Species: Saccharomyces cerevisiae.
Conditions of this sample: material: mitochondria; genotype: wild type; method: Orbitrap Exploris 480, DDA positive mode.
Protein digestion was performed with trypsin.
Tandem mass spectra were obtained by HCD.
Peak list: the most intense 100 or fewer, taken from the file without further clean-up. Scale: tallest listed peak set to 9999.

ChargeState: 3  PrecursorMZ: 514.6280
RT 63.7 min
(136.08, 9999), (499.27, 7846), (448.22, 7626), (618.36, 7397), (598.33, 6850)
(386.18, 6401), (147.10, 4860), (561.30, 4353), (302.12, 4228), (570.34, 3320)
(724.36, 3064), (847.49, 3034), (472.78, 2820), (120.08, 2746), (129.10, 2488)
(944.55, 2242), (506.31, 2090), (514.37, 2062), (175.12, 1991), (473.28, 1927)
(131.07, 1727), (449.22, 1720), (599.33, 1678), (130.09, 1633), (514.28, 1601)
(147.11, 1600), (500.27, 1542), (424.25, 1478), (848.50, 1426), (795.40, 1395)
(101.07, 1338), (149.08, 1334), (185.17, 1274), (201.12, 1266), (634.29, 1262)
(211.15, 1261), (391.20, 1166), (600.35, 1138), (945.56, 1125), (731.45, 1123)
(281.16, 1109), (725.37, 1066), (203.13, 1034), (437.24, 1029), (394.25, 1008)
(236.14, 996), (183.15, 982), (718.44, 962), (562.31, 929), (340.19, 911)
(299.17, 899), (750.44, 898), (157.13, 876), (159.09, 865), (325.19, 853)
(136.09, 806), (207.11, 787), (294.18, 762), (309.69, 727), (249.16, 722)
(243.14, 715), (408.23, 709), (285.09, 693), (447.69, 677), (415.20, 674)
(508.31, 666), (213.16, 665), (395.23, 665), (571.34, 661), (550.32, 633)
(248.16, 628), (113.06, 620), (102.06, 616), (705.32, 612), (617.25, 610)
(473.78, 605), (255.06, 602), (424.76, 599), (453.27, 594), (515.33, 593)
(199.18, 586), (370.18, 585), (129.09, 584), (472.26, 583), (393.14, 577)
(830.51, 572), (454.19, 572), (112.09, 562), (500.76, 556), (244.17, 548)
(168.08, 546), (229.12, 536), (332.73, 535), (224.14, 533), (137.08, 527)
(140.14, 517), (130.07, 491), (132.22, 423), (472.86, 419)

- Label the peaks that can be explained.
  147.11 -> y(1) +K, 248.16 -> y(2) +T, 395.23 -> y(3) +F, 508.31 -> y(4) +I, 750.44 -> y(6) +LE, 847.49 -> y(7) +P, 424.25 -> y(7)++, 944.55 -> y(8) +P, 472.78 -> y(8)++, 386.18 -> b(3) +RND, 499.27 -> b(4) +I, 598.33 -> b(5) +V, 129.10 -> y(1)-H2O, 130.09 -> y(1)-NH3, 570.34 -> y(10)-NH3++, 294.18 -> internal-VPP, 340.19 -> internal-PLE, 437.24 -> internal-PPLE, 453.27 -> internal-PLEI, 550.32 -> internal-PPLEI, 102.06 -> E immonium, 112.09 -> R-NH3 immonium, 120.08 -> F immonium, 473.28 -> y(8)++ 13C, 473.78 -> y(8)++ 13C2, 500.27 -> b(4) 13C, 599.33 -> b(5) 13C, 848.50 -> y(7) 13C, 945.56 -> y(8) 13C

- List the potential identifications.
  RNDIVPPLEIFTK
Conf.: confident

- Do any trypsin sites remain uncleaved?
  1 skipped, after R1.